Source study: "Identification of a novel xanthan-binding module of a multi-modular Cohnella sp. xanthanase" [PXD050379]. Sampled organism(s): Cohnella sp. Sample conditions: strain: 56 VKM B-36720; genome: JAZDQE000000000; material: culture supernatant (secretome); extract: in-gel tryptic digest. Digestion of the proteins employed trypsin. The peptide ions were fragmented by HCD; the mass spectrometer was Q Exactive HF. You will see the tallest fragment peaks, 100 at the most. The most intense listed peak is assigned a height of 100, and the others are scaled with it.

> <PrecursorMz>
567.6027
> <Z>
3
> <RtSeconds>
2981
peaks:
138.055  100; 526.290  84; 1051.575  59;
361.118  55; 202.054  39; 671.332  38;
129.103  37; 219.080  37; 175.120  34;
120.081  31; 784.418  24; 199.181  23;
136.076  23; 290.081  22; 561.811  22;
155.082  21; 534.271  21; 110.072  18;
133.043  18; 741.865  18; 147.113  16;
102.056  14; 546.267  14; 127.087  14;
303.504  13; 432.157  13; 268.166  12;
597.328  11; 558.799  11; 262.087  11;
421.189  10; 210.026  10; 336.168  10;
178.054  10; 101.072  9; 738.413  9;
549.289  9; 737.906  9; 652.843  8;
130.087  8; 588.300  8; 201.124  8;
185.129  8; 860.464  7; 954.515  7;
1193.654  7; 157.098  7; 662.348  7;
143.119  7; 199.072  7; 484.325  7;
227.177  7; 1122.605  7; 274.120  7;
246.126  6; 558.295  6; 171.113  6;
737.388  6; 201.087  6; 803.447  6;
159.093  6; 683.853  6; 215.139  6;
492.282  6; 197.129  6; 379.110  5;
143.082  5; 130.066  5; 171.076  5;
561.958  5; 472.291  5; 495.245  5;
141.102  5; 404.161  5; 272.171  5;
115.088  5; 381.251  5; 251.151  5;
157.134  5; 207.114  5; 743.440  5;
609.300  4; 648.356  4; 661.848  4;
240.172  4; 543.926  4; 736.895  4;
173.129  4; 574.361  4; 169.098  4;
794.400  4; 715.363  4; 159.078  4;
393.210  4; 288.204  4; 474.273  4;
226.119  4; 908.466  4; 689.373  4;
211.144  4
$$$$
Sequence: AM(ox)C(cam)EAAPGIIHLMDR
Posterior probability: 0.99
Lower-ranked matches: -
Error: +1.1 ppm | Backbone bonds with an ion: 12 of 14 | Precursor neutral mass: 1699.786 Da | Stretches of unproven order: G8-I9, M13-D14
Labelled peaks:
mz,ion
102.056,imm E
110.072,imm H
133.043,imm C(cam)
155.082,b2-64
175.120,y1
219.080,b2
226.119,int APG
268.166,int PGI
336.168,y5(2+)
361.118,int C(cam)EA
379.110,b3
381.251,int PGII
404.161,y3-17
421.189,y3
432.157,int C(cam)EAA
526.290,y9(2+)
534.271,y4
543.926,y14(3+)
546.267,precursor-64(3+)
561.811,y10(2+)
597.328,y11(2+)
652.843,y12-18(2+)
661.848,y12(2+)
671.332,y5
741.865,y13(2+)
784.418,y6
954.515,y8
1051.575,y9
1122.605,y10
1193.654,y11